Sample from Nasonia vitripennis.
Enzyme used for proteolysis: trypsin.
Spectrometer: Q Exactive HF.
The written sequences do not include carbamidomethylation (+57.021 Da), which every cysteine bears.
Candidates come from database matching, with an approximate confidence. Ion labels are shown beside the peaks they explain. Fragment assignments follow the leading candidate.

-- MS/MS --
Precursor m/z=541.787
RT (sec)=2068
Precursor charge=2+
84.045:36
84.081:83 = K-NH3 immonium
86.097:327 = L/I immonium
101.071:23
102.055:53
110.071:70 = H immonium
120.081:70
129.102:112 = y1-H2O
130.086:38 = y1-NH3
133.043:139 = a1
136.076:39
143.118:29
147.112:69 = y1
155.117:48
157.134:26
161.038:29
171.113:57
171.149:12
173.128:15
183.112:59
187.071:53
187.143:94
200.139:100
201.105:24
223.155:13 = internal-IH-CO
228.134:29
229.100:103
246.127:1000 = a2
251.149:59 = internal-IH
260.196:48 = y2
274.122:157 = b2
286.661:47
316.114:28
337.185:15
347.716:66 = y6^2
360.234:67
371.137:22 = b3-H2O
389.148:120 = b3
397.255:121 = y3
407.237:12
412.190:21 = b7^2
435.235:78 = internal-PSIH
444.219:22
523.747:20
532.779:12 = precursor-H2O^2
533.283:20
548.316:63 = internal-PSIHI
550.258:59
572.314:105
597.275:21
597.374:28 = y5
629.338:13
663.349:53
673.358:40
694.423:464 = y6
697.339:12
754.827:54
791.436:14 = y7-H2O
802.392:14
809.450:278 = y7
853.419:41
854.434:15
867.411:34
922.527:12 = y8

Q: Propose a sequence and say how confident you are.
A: CIDPSIHIK
Chance of being right: 99%
Lower-ranked matches: none

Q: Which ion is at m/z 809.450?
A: That's y7 at m/z 809.450, in other words the last 7 residues (DPSIHIK), charge 1+.